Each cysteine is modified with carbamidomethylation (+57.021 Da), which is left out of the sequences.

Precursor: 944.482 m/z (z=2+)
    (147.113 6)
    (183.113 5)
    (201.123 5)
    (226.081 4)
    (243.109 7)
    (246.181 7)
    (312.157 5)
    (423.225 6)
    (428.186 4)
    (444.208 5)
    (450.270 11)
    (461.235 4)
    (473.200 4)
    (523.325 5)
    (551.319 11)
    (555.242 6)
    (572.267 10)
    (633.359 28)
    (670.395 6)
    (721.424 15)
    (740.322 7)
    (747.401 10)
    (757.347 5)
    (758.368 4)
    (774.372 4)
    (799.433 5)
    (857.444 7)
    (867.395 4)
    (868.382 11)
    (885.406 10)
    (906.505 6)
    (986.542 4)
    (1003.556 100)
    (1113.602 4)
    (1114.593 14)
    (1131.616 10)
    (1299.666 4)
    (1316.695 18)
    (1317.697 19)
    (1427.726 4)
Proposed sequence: VTENQGQQPGQGLTGFVK [99%]
Molecular formula: C81H130N24O28; Theoretical neutral mass: 1886.9486 Da; Share of listed intensity explained: 78%; Bond coverage: 11 of 17; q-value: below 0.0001; Neutral mass: 1886.949 Da
Ions assigned:
1003.556: y10
1317.697: y13 13C
1316.695: y13
721.424: y7
1114.593: y11-NH3
551.319: y5
868.382: b8-NH3
450.270: y4
572.267: b5
1131.616: y11
885.406: b8
246.181: y2
243.109: int. NQ
740.322: b7-NH3
906.505: y9
555.242: b5-NH3
147.113: y1
444.208: b4
183.113: b2-H2O
312.157: b3-H2O
757.347: b7
201.123: b2
1427.726: y14-NH3
1299.666: y13-NH3
1113.602: y11-H2O
867.395: b8-H2O
428.186: int. NQGQ
473.200: int. TENQ

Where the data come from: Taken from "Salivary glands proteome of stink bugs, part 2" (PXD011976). The sample is from Nezara viridula. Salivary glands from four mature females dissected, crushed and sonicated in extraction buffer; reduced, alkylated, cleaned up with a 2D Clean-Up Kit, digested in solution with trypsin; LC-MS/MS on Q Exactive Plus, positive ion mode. Conditions of this sample: material: salivary glands; sex and stage: mature female; extract: soluble protein extract, trypsin digest. Cleaved with trypsin. Analysis was carried out on Q Exactive Plus.